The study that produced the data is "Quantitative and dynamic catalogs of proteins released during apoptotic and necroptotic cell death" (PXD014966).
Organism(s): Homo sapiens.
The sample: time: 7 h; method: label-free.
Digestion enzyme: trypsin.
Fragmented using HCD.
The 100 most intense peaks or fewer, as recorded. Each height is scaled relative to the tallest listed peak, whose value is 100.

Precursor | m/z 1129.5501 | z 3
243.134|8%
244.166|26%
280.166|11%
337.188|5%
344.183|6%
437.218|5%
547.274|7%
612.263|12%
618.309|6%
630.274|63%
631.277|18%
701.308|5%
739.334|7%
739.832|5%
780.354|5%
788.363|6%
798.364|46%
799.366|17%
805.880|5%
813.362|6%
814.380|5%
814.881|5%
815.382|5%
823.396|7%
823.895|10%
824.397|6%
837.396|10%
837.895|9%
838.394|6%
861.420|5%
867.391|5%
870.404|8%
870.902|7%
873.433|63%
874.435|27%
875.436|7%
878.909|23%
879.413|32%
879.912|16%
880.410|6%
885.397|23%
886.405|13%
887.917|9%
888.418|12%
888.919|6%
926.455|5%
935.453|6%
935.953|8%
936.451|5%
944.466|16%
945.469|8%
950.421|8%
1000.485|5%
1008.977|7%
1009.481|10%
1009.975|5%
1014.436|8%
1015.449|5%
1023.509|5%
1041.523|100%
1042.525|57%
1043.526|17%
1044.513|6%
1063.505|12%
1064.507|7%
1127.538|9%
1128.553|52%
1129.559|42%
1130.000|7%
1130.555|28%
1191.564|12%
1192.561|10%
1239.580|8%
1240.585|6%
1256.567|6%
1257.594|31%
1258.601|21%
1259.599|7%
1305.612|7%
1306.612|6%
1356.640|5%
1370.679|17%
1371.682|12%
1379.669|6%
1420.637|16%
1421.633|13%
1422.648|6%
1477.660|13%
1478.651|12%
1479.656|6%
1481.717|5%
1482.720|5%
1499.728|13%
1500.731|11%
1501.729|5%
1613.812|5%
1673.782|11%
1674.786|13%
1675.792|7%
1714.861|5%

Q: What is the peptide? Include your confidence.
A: FGAYM[Oxidation]QVHIQNDGPVTIELESPAPGTATSDPK
Chance of being right: 99%
Other contenders: nothing close

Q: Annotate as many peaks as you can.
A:
ion	m/z
y11	1041.523
y9	873.433
y11 isotope	1042.525
b16-NH3++	879.413
y13	1257.594
y9 isotope	874.435
y2	244.166
b16-H2O++	878.909
y13 isotope	1258.601
y11 2nd isotope	1043.526
y14	1370.679
b16-NH3++ isotope	879.912
y10	944.466
b12	1420.637
b13	1477.660
b12 isotope	1421.633
y15	1499.728
b15 isotope	1674.786
b13 isotope	1478.651
y14 isotope	1371.682
b10	1191.564
b16++ isotope	888.418
b9	1063.505
y15 isotope	1500.731
b15	1673.782
b18++ isotope	1009.481
b15++	837.396
b10 isotope	1192.561
b15++ isotope	837.895
b16++	887.917
y10 isotope	945.469
internal IE	243.134
y13-H2O	1239.580
b17-NH3++	935.953
b8	950.421
b9 isotope	1064.507
b18++	1008.977
b15 2nd isotope	1675.792
y9 2nd isotope	875.436
b13++	739.334
y13 2nd isotope	1259.599
b11	1305.612
y5	547.274
b11 isotope	1306.612
b7	813.362
b12 2nd isotope	1422.648
internal TIE	344.183
b15++ 2nd isotope	838.394
y6	618.309
y13-H2O isotope	1240.585
b17-H2O++	935.453
b16-NH3++ 2nd isotope	880.410
b13 2nd isotope	1479.656
b16++ 2nd isotope	888.919
b17-NH3++ isotope	936.451
b13++ isotope	739.832
y10-H2O	926.455
b18++ 2nd isotope	1009.975
y11-H2O	1023.509
y15 2nd isotope	1501.729
y15-H2O isotope	1482.720
b12-CH4SO	1356.640
y9++	437.218
y15-H2O	1481.717